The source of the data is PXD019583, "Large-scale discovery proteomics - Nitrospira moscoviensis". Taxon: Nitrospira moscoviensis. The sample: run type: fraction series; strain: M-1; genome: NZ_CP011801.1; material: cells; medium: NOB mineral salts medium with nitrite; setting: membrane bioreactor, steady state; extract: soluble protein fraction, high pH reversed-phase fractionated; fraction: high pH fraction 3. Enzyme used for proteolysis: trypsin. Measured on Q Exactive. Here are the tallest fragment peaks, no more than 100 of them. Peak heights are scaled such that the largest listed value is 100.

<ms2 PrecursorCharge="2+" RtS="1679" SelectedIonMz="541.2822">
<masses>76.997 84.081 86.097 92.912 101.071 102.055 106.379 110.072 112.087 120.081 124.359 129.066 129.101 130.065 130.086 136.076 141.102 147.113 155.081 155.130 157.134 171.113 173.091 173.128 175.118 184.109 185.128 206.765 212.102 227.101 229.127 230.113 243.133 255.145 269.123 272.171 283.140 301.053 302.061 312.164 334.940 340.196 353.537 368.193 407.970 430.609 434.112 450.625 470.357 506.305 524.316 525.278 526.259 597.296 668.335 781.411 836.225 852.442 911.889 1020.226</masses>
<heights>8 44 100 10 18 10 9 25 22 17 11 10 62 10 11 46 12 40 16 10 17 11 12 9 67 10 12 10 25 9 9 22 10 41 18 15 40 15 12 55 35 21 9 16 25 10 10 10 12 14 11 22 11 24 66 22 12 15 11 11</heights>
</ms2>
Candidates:
* GATAIAAYSTR (confidence 0.99)
Modified residues: none
Theoretical neutral mass: 1080.5564 Da
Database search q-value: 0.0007
Species: Nitrospira moscoviensis
Order not fixed by the main ion series: G1-A2, Y8-T10
Fragment matches: 86.097: immonium L/I; 101.071: a2; 112.087: immonium R-NH3; 129.066: b2; 136.076: immonium Y; 175.118: y1; 212.102: b3-H2O; 230.113: b3; 283.140: b4-H2O; 526.259: y4; 597.296: y5; 668.335: y6; 781.411: y7